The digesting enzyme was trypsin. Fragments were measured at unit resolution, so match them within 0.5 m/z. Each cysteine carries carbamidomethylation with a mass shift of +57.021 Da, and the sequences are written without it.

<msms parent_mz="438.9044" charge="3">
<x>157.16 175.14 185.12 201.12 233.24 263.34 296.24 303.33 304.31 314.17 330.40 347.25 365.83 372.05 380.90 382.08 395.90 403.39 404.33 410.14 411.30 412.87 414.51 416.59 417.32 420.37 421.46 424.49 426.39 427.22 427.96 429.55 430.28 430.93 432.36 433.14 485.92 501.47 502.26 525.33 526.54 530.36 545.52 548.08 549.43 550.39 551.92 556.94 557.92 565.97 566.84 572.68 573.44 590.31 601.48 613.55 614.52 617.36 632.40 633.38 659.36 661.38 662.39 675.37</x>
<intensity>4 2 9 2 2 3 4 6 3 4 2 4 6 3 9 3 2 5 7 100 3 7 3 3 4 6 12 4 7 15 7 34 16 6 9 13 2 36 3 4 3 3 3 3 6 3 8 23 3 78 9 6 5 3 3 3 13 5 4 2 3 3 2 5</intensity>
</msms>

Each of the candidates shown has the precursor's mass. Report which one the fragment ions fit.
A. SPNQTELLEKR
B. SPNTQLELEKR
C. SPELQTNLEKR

Candidate C, SPELQTNLEKR. Matched fragment ions of the b and y series: 8 for A, 7 for B and 13 for C.

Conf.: 0.99
Peak identities: y1 at 175.14; y2 at 303.33; y3 at 432.36; y4 at 545.52; y5 at 659.36; y6^2+ at 380.90; y8^2+ at 501.47; y9^2+ at 565.97; y10^2+ at 614.52; y10^3+ at 410.14; b2 at 185.12; b3 at 314.17; b4 at 427.22; y9-H2O^2+ at 556.94